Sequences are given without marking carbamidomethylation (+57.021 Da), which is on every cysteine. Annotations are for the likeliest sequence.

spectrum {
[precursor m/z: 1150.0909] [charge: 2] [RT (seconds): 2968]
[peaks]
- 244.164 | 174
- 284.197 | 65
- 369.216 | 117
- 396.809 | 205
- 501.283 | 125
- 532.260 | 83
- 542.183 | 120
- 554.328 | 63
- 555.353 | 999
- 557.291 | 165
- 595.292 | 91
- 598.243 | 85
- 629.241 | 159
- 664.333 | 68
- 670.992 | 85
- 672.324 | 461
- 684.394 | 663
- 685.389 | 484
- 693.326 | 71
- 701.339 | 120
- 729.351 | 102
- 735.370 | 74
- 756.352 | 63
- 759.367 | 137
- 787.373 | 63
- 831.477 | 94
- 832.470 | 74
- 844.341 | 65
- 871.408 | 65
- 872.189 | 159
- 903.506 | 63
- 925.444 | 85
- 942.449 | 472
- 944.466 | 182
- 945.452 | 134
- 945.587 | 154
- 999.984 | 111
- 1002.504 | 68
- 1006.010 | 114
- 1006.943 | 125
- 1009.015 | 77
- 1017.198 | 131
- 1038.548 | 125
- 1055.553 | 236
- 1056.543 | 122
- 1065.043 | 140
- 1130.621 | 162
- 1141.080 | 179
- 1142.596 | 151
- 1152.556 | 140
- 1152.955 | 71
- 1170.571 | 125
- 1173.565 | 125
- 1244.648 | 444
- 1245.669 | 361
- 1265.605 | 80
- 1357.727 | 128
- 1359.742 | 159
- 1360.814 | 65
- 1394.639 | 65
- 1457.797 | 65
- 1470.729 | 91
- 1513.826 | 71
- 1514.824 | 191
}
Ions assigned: 244.164 [y2], 284.197 [b3], 555.353 [y5], 557.291 [b6], 672.324 [b7], 684.394 [y6], 729.351 [b8], 831.477 [y7], 942.449 [b11], 999.984 [y20-NH3++], 1055.553 [b12], 1056.543 [y21-NH3++], 1065.043 [y21++], 1141.080 [parent-H2O++], 1152.556 [b13-H2O], 1170.571 [b13], 1244.648 [y11], 1357.727 [y12], 1513.826 [y14]
Potential peptides:
* LGLESGDGGGVIDLNAFEPTLPK (prob. 99%)
Modifications: none | Chemical formula: C102H163N25O35 | Calculated monoisotopic mass: 2298.1743 Da | Precursor mass error: -3.1 ppm | Bonds covered: 13 of 22 | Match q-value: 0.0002

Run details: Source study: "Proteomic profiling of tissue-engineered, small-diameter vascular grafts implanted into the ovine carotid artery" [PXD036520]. Organism: Ovis aries. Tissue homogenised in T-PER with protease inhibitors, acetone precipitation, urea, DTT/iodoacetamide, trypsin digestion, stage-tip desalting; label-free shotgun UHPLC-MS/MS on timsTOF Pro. The protease here was trypsin. Mass spectrometer used: timsTOF Pro.